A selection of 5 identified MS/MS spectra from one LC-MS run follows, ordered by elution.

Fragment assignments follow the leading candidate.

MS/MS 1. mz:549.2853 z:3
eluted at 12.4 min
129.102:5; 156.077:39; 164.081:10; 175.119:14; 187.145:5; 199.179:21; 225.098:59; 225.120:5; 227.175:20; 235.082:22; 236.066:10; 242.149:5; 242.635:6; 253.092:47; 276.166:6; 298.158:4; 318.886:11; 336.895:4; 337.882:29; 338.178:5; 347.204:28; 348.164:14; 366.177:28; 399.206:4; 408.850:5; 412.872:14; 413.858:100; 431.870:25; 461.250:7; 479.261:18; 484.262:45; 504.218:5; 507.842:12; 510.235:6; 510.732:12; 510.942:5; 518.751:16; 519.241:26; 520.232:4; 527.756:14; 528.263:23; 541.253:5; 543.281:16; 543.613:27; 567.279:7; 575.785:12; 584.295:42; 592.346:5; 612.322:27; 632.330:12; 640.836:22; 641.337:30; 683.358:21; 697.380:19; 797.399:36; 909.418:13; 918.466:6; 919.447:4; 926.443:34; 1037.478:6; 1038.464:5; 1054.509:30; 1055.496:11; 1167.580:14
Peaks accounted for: 175.119: y1; 276.166: y2; 347.204: y3; 484.262: y4; 242.635: y4^2; 612.322: y5; 683.358: y6; 797.399: y7; 399.206: y7^2; 926.443: y8; 1054.509: y9; 527.756: y9^2; 1167.580: y10; 584.295: y10^2; 640.836: y11^2; 697.380: y12^2; 510.942: y13^3; 253.092: b2; 366.177: b3; 479.261: b4; 592.346: b5; 909.418: y8-NH3; 1037.478: y9-NH3; 518.751: y9-H2O^2; 519.241: y9-NH3^2; 575.785: y10-NH3^2; 632.330: y11-NH3^2; 235.082: b2-H2O; 236.066: b2-NH3; 348.164: b3-H2O; 461.250: b4-H2O; 225.098: a2; 338.178: a3; 543.281: p-H2O^3; 543.613: p-NH3^3; 199.179: int(II-CO); 227.175: int(II); 242.149: int(LQ); 641.337: y11^2+i
Top hit: N[+0.9840]HIILQENAQHATR
How sure: 0.99

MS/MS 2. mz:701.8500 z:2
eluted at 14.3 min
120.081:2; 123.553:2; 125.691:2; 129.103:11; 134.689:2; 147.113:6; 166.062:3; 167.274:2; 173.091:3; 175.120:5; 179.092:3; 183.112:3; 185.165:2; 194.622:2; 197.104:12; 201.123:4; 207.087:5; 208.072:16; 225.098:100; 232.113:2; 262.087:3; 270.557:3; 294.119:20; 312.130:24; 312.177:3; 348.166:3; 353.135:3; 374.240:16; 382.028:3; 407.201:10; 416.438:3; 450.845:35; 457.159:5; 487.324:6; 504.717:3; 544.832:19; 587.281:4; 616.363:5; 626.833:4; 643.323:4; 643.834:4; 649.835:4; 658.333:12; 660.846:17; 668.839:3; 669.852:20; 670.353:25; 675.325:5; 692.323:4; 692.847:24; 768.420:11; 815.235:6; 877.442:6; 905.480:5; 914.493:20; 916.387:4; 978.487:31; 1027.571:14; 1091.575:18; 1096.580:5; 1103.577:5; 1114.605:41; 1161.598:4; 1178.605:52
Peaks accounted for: 147.113: y1; 374.240: y4; 487.324: y5; 616.363: y6; 877.442: y8; 978.487: y9; 1091.575: y10; 1178.605: y11; 658.333: y12^2; 225.098: b2; 312.130: b3; 916.387: b8; 129.103: y1-H2O; 914.493: y9-CH4SO; 1027.571: y10-CH4SO; 1114.605: y11-CH4SO; 207.087: b2-H2O; 294.119: b3-H2O; 407.201: b4-H2O; 197.104: a2; 669.852: p-CH4SO^2; 692.847: p-H2O^2; 183.112: int(SI-H2O); 201.123: int(SI); 262.087: int(NM[+15.9949]); 670.353: p-CH4SO^2+i
Top hit: SHSITNM[+15.9949]EIGGLK
How sure: 0.99

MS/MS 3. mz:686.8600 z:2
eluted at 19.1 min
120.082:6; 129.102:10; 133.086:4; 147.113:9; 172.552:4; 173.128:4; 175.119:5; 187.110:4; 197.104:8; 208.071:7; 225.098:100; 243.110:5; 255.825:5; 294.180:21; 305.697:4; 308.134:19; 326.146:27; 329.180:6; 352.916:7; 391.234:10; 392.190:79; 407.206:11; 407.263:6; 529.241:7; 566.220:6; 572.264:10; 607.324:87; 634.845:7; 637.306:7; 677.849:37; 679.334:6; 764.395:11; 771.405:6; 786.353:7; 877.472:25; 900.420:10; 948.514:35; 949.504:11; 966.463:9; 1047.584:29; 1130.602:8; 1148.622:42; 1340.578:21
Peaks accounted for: 147.113: y1; 294.180: y2; 407.263: y3; 764.395: y6; 877.472: y7; 948.514: y8; 1047.584: y9; 1148.622: y10; 225.098: b2; 326.146: b3; 966.463: b9; 129.102: y1-H2O; 1130.602: y10-H2O; 308.134: b3-H2O; 407.206: b4-H2O; 197.104: a2; 677.849: p-H2O^2; 243.110: int(NQ); 120.082: imm. F
Top hit: SHTVAIDNQIFK
How sure: 0.90

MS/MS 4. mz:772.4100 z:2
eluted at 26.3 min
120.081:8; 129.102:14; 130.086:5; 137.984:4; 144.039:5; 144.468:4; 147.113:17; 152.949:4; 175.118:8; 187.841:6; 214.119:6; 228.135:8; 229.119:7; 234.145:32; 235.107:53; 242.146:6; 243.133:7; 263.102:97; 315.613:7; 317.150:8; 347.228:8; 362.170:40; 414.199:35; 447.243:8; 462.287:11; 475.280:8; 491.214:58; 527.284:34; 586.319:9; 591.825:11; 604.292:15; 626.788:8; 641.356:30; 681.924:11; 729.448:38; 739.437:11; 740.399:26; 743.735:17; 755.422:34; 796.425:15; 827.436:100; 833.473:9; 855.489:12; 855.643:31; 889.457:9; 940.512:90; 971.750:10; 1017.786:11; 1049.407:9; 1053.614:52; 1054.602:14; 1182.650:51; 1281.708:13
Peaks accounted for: 147.113: y1; 234.145: y2; 347.228: y3; 475.280: y4; 740.399: y6; 827.436: y7; 940.512: y8; 1053.614: y9; 1182.650: y10; 591.825: y10^2; 1281.708: y11; 641.356: y11^2; 263.102: b2; 362.170: b3; 491.214: b4; 604.292: b5; 129.102: y1-H2O; 130.086: y1-NH3; 586.319: y5-NH3; 235.107: a2; 229.119: int(VE); 243.133: int(EL); 120.081: imm. F
Top hit: N[+0.9840]FVELISHQQLSK
How sure: 0.99

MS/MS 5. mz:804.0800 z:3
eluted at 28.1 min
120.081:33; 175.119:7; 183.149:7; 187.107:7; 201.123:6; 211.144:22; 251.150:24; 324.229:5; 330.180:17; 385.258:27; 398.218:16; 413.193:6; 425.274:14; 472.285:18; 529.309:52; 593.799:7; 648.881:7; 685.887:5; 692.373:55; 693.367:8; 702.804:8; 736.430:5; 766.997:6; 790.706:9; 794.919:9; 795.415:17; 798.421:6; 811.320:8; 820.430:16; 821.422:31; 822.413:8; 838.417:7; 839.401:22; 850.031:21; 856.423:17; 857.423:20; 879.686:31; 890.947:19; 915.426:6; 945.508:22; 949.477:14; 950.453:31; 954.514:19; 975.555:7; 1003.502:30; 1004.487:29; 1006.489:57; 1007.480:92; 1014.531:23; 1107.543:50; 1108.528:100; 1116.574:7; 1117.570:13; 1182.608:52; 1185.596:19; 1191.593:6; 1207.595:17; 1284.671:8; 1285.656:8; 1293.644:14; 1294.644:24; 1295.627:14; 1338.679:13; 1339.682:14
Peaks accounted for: 175.119: y1; 385.258: y3; 472.285: y4; 529.309: y5; 692.373: y6; 820.430: y7; 949.477: y8; 1006.489: y9; 1107.543: y10; 1293.644: y12; 413.193: b3; 856.423: b8; 1003.502: b9; 1116.574: b10; 838.417: b8-H2O; 839.401: b8-NH3; 1185.596: b11-H2O; 593.799: b11-NH3^2; 1284.671: b12-H2O; 1285.656: b12-NH3; 693.367: b13-H2O^2; 1004.487: b19-NH3^2; 183.149: int(PI-CO); 187.107: int(SV); 201.123: int(LS); 211.144: int(PI); 120.081: imm. F; 857.423: b8+i; 1117.570: b10+i; 1294.644: y12+i
Top hit: FQHVGTSVFLSVTGEQYGSPIR isolated at M+1
How sure: 0.90

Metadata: The sample was prepared from Homo sapiens. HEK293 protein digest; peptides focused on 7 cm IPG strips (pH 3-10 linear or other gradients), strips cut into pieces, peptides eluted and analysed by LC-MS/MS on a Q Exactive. Conditions of this sample: run type: fraction series; strain: HEK293; material: cells; fraction: 17. Proteins were subjected to digestion with trypsin. Precursor fragmentation: HCD.